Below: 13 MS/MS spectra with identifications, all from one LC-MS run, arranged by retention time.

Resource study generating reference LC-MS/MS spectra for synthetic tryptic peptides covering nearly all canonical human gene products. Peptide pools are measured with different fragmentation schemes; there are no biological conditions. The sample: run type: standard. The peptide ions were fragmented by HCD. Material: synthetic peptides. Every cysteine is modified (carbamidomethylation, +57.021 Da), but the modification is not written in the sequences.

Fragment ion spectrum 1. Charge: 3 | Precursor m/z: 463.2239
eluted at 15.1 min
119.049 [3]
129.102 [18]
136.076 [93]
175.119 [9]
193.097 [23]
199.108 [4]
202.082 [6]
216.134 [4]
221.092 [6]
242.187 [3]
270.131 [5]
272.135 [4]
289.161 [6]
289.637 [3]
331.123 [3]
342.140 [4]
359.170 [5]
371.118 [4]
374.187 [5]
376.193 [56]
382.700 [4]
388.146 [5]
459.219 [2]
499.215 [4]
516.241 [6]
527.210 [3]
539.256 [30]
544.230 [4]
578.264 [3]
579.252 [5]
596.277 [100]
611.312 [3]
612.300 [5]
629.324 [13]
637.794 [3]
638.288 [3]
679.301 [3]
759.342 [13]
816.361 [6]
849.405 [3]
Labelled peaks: 175.12 = y1 +R; 289.16 = y2 +N; 376.19 = y3 +S; 539.26 = y4 +Y; 270.13 = y4++; 596.28 = y5 +G; 759.34 = y6 +Y; 816.36 = y7 +G; 637.79 = y11++; 242.19 = b2 +IK; 629.32 = b6; 849.41 = b8 +YG; 272.14 = y2-NH3; 359.17 = y3-NH3; 578.26 = y5-H2O; 579.25 = y5-NH3; 289.64 = y5-H2O++; 611.31 = b6-H2O; 612.30 = b6-NH3; 193.10 = internal GY-CO; 202.08 = internal SN; 216.13 = internal KS; 221.09 = internal GY; 331.12 = internal SNE; 388.15 = internal SNEG; 459.22 = internal KSNE; 136.08 = imm Y
Suggested sequence: IKSNEGYGYSNR
Assignment confidence: 0.99
Modifications: none

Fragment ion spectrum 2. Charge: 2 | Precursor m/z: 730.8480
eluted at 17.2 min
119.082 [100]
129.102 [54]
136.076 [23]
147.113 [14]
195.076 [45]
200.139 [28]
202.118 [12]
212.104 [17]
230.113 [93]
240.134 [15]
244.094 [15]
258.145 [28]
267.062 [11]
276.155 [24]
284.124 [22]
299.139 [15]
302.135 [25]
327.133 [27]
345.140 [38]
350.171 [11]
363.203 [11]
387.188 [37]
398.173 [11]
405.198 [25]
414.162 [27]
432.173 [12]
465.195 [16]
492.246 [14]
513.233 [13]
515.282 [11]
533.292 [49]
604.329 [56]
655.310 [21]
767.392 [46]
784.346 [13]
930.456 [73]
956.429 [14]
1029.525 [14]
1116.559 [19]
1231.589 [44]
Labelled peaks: 147.11 = y1 +K; 276.16 = y2 +E; 405.20 = y3 +E; 533.29 = y4 +K; 604.33 = y5 +A; 767.39 = y6 +Y; 930.46 = y7 +Y; 1029.53 = y8 +V; 1116.56 = y9 +S; 1231.59 = y10 +D; 230.11 = b2 +TQ; 345.14 = b3 +D; 432.17 = b4 +S; 129.10 = y1-H2O; 258.15 = y2-H2O; 387.19 = y3-H2O; 515.28 = y4-H2O; 212.10 = b2-H2O; 327.13 = b3-H2O; 414.16 = b4-H2O; 513.23 = b5-H2O; 202.12 = a2; 200.14 = internal AK; 244.09 = internal QD; 284.12 = internal DSV-H2O; 302.14 = internal DSV; 350.17 = internal SVY; 363.20 = internal YAK; 398.17 = internal YYA; 465.20 = internal DSVY; 492.25 = internal YAKE; 136.08 = imm Y
Suggested sequence: TQDSVYYAKEEK
Assignment confidence: 0.99
Modifications: none

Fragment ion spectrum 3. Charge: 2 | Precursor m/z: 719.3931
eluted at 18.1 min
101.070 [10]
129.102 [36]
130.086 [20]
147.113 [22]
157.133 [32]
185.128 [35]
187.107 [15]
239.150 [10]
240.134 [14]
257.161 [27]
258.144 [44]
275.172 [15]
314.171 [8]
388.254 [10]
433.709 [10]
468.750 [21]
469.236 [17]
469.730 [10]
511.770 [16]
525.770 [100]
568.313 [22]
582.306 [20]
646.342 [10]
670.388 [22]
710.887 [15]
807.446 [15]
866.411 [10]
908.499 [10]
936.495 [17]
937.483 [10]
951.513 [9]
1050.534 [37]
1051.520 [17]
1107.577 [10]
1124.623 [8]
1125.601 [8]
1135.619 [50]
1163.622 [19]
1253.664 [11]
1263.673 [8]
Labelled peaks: 147.11 = y1 +K; 275.17 = y2 +Q; 388.25 = y3 +L; 1124.62 = y9; 1253.66 = y10 +E; 185.13 = b2 +LA; 314.17 = b3 +E; 670.39 = b6 +SLR; 807.45 = b7 +H; 936.50 = b8 +E; 468.75 = b8++; 1050.53 = b9 +N; 525.77 = b9++; 1163.62 = b10 +L; 582.31 = b10++; 646.34 = b11++ +Q; 129.10 = y1-H2O; 130.09 = y1-NH3; 257.16 = y2-H2O; 258.14 = y2-NH3; 1107.58 = y9-NH3; 157.13 = a2; 908.50 = a8; 1135.62 = a10; 710.89 = precursor-NH3++; 101.07 = imm Q
Suggested sequence: LAESLRHENLQK
Assignment confidence: 0.99
Modifications: none

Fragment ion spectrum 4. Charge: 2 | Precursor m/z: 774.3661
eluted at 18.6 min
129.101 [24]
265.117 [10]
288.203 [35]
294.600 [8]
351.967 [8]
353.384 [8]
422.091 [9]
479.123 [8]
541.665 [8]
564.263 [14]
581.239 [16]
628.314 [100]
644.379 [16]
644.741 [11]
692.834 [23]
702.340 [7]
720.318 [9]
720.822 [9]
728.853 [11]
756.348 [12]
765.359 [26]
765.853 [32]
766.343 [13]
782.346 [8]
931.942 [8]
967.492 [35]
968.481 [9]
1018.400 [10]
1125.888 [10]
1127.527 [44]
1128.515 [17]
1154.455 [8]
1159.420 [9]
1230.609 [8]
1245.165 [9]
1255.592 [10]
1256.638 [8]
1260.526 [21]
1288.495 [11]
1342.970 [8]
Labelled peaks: 288.20 = y2 +LR; 644.38 = y5 +NLE; 967.49 = y8 +GHE; 1127.53 = y9 +C; 564.26 = y9++; 628.31 = y10++ +K; 692.83 = y11++ +E; 581.24 = b4; 1018.40 = b8; 1260.53 = b10 +LE; 265.12 = a2; 765.36 = precursor-H2O++; 765.85 = precursor-NH3++
Suggested sequence: YEKCGHENLELR
Assignment confidence: 0.99
Modifications: only the fixed ones

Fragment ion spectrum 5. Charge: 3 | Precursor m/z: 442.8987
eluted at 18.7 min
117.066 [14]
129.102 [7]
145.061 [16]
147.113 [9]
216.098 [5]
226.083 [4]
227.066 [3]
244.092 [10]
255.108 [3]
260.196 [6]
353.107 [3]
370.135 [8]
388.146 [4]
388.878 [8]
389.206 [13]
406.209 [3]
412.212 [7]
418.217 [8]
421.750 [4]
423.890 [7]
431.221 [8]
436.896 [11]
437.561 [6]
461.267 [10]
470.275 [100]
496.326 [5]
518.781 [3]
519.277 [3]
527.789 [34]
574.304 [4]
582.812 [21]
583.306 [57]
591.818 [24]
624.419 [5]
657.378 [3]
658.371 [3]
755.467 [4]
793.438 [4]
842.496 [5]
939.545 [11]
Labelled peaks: 147.11 = y1 +K; 260.20 = y2 +I; 496.33 = y4 +VH; 624.42 = y5 +K; 755.47 = y6 +M; 842.50 = y7 +S; 421.75 = y7++; 939.55 = y8 +P; 470.28 = y8++; 527.79 = y9++ +D; 591.82 = y10++ +Q; 423.89 = y11+++ +S; 145.06 = b2 +GS; 388.15 = b4 +QD; 129.10 = y1-H2O; 461.27 = y8-H2O++; 518.78 = y9-H2O++; 519.28 = y9-NH3++; 582.81 = y10-H2O++; 583.31 = y10-NH3++; 255.11 = b3-H2O; 370.14 = b4-H2O; 117.07 = a2; 436.90 = precursor-H2O+++; 216.10 = internal SQ; 244.09 = internal QD
Suggested sequence: GSQDPSMKVHIK
Assignment confidence: 0.99
Modifications: none

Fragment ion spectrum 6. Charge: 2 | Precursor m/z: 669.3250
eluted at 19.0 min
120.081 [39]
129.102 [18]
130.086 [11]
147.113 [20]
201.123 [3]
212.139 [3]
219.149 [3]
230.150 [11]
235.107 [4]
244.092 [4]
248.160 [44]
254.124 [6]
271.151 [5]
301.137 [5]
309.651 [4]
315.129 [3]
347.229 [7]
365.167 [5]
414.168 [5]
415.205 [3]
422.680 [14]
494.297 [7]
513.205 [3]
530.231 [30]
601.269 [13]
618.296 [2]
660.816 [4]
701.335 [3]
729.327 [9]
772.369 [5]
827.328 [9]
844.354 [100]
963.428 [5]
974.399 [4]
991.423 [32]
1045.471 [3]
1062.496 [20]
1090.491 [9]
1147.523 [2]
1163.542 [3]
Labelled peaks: 147.11 = y1 +K; 248.16 = y2 +T; 347.23 = y3 +V; 494.30 = y4 +F; 271.15 = b2 +NR; 415.21 = b4 +GS; 530.23 = b5 +D; 601.27 = b6 +A; 301.14 = b6++; 729.33 = b7 +Q; 365.17 = b7++; 844.35 = b8 +D; 422.68 = b8++; 991.42 = b9 +F; 1090.49 = b10 +V; 129.10 = y1-H2O; 130.09 = y1-NH3; 230.15 = y2-H2O; 254.12 = b2-NH3; 513.21 = b5-NH3; 827.33 = b8-NH3; 414.17 = b8-NH3++; 974.40 = b9-NH3; 701.34 = a7; 963.43 = a9; 1062.50 = a10; 660.82 = precursor-NH3++; 201.12 = internal VT; 244.09 = internal QD; 315.13 = internal DAQ; 120.08 = imm F
Suggested sequence: NRGSDAQDFVTK
Assignment confidence: 0.99
Modifications: none

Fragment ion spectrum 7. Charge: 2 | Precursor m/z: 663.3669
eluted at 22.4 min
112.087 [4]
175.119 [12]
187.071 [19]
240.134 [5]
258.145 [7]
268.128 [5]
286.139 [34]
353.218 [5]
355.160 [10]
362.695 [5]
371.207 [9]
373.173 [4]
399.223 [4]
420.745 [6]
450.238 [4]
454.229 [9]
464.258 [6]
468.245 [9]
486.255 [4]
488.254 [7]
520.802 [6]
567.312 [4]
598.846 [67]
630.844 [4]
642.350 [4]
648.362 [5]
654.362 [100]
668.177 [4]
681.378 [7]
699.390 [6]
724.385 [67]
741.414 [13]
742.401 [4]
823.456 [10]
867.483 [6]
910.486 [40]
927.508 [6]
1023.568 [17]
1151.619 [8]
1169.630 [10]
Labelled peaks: 175.12 = y1 +R; 488.25 = y4 +QQG; 741.41 = y6 +PR; 371.21 = y6++; 420.75 = y7++ +V; 927.51 = y8 +S; 464.26 = y8++; 520.80 = y9++ +I; 598.85 = y11++ +GV; 187.07 = b2 +EG; 286.14 = b3 +V; 399.22 = b4 +I; 486.26 = b5 +S; 1151.62 = b11; 724.39 = y6-NH3; 362.70 = y6-NH3++; 823.46 = y7-NH3; 910.49 = y8-NH3; 1023.57 = y9-NH3; 268.13 = b3-H2O; 468.25 = b5-H2O; 567.31 = b6-H2O; 258.15 = a3; 654.36 = precursor-H2O++; 112.09 = imm R-NH3
Suggested sequence: EGVISVPRQQGR
Assignment confidence: 0.99
Modifications: none

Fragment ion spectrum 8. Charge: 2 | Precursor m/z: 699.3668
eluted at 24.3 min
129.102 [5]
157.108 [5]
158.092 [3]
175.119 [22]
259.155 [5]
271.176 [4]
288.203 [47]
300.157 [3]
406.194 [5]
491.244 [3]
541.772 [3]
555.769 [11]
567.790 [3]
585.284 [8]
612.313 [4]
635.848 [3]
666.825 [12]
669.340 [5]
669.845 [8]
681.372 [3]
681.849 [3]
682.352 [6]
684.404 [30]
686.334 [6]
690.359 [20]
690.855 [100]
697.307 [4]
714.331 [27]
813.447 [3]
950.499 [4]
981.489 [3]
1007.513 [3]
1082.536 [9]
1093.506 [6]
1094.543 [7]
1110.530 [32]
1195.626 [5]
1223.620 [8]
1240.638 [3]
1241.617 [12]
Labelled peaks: 175.12 = y1 +R; 288.20 = y2 +L; 684.40 = y6; 813.45 = y7 +E; 950.50 = y8 +H; 1007.51 = y9 +G; 1094.54 = y10 +S; 1241.62 = y11 +F; 585.28 = b5; 714.33 = b6 +E; 406.19 = b7++ +P; 981.49 = b9 +LG; 491.24 = b9++; 1110.53 = b10 +E; 555.77 = b10++; 1223.62 = b11 +L; 612.31 = b11++; 157.11 = y1-H2O; 158.09 = y1-NH3; 271.18 = y2-NH3; 697.31 = b6-NH3; 1093.51 = b10-NH3; 686.33 = a6; 1082.54 = a10; 1195.63 = a11; 690.36 = precursor-H2O++; 690.86 = precursor-NH3++; 300.16 = internal LGE
Suggested sequence: RFSGHEPLGELR
Assignment confidence: 0.99
Modifications: none

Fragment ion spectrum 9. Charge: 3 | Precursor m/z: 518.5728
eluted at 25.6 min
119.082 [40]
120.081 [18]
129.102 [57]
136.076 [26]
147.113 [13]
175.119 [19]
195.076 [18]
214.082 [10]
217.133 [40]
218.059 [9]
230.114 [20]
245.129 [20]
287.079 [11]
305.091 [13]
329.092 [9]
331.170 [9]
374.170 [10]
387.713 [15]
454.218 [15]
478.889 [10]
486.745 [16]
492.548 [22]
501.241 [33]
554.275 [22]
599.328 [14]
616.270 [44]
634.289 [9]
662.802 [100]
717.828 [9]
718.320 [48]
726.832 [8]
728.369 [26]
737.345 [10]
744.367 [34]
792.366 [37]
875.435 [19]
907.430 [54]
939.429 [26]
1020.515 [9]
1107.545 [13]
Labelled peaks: 175.12 = y1 +R; 501.24 = y3 +YY; 616.27 = y4 +D; 744.37 = y5 +K; 907.43 = y6 +Y; 454.22 = y6++; 1020.52 = y7 +I; 1107.55 = y8 +S; 554.28 = y8++; 634.29 = y9++ +C; 662.80 = y10++ +G; 726.83 = y11++ +Q; 230.11 = b2 +TQ; 717.83 = y11-H2O++; 718.32 = y11-NH3++; 218.06 = internal GC; 287.08 = internal GCS-H2O; 305.09 = internal GCS; 136.08 = imm Y
Suggested sequence: TQGCSIYKDYYR
Assignment confidence: 0.99
Modifications: only the fixed ones

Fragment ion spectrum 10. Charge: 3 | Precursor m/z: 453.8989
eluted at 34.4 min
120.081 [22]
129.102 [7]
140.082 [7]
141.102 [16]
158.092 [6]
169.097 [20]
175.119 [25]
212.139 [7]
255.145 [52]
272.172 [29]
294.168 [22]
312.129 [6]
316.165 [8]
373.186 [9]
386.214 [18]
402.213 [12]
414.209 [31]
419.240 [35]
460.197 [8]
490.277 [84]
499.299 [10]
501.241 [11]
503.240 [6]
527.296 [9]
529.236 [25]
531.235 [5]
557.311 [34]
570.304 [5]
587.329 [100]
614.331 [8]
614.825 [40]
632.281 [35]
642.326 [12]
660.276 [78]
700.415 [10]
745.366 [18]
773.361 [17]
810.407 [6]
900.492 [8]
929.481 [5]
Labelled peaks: 175.12 = y1 +R; 272.17 = y2 +P; 419.24 = y3 +F; 490.28 = y4 +A; 587.33 = y5 +P; 294.17 = y5++; 700.42 = y6 +L; 900.49 = y8 +AE; 557.31 = y10++ +GR; 614.83 = y11++ +D; 460.20 = b4; 531.24 = b5 +A; 660.28 = b6 +E; 773.36 = b7 +L; 158.09 = y1-NH3; 255.15 = y2-NH3; 402.21 = y3-NH3; 570.30 = y5-NH3; 503.24 = a5; 632.28 = a6; 745.37 = a7; 141.10 = internal PA-CO; 169.10 = internal PA; 316.17 = internal PAF; 414.21 = internal GRAE; 120.08 = imm F
Suggested sequence: MDGRAELPAFPR
Assignment confidence: 0.99
Modifications: none

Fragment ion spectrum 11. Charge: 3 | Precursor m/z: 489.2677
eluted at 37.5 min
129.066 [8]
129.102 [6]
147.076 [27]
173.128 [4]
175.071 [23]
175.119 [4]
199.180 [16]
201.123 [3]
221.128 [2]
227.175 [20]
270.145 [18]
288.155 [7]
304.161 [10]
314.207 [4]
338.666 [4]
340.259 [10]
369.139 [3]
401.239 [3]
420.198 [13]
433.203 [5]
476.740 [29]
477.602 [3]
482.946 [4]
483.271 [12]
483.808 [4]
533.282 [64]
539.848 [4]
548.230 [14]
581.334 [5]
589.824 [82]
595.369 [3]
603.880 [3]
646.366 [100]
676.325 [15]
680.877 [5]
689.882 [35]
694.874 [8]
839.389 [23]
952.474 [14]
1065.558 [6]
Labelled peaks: 175.12 = y1 +R; 304.16 = y2 +E; 433.20 = y3 +E; 548.23 = y4 +D; 676.33 = y5 +K; 338.67 = y5++; 839.39 = y6 +Y; 420.20 = y6++; 952.47 = y7 +L; 476.74 = y7++; 1065.56 = y8 +L; 533.28 = y8++; 589.82 = y9++ +L; 646.37 = y10++ +L; 689.88 = y11++ +S; 175.07 = b2 +SS; 288.16 = b3 +L; 401.24 = b4 +L; 680.88 = y11-H2O++; 270.15 = b3-H2O; 147.08 = a2; 173.13 = internal SL-CO; 199.18 = internal LL-CO; 201.12 = internal SL; 227.18 = internal LL; 314.21 = internal SLL; 340.26 = internal LLL
Suggested sequence: SSLLLLYKDEER
Assignment confidence: 0.99
Modifications: none

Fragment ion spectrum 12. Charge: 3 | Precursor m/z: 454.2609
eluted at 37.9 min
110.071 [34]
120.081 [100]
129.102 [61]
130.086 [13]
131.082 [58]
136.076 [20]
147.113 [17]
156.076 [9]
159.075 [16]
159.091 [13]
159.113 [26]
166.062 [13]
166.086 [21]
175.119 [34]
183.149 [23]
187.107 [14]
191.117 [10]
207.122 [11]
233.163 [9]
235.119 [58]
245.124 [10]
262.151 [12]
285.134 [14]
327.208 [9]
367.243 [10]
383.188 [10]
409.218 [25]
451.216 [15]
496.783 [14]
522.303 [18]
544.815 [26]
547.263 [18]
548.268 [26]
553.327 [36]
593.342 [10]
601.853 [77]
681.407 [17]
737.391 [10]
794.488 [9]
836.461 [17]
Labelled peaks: 175.12 = y1 +R; 262.15 = y2 +S; 409.22 = y3 +F; 522.30 = y4 +L; 737.39 = y6 +SQ; 836.46 = y7 +V; 496.78 = y8++ +R; 553.33 = y9++ +L; 601.85 = y10++ +P; 159.08 = b2 +SA; 245.12 = y2-NH3; 544.82 = y9-NH3++; 593.34 = y10-NH3++; 131.08 = a2; 159.11 = internal VS-CO; 187.11 = internal VS; 367.24 = internal PLR; 681.41 = internal PLRVSQ; 120.08 = imm F
Suggested sequence: SAPLRVSQLFSR
Assignment confidence: 0.99
Modifications: none

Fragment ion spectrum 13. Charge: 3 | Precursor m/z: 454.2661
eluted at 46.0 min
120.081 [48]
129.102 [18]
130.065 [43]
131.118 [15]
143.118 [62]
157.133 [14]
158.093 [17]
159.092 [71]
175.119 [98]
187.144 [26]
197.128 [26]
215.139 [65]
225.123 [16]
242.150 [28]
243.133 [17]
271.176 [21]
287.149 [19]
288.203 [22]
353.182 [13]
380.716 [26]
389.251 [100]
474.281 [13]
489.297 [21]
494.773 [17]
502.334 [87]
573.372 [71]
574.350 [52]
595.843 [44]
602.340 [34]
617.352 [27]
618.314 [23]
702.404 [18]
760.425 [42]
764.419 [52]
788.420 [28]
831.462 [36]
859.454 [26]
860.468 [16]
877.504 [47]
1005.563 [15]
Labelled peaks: 175.12 = y1 +R; 288.20 = y2 +L; 389.25 = y3 +T; 502.33 = y4 +L; 573.37 = y5 +A; 595.84 = y10++; 474.28 = b4; 602.34 = b6 +GA; 788.42 = b7 +W; 859.45 = b8 +A; 158.09 = y1-NH3; 271.18 = y2-NH3; 143.12 = a2; 574.35 = a6; 760.43 = a7; 831.46 = a8; 187.14 = internal LT-CO; 197.13 = internal LT-H2O; 215.14 = internal LT; 120.08 = imm F; 159.09 = imm W
Suggested sequence: GLFRGAWALTLR
Assignment confidence: 0.99
Modifications: none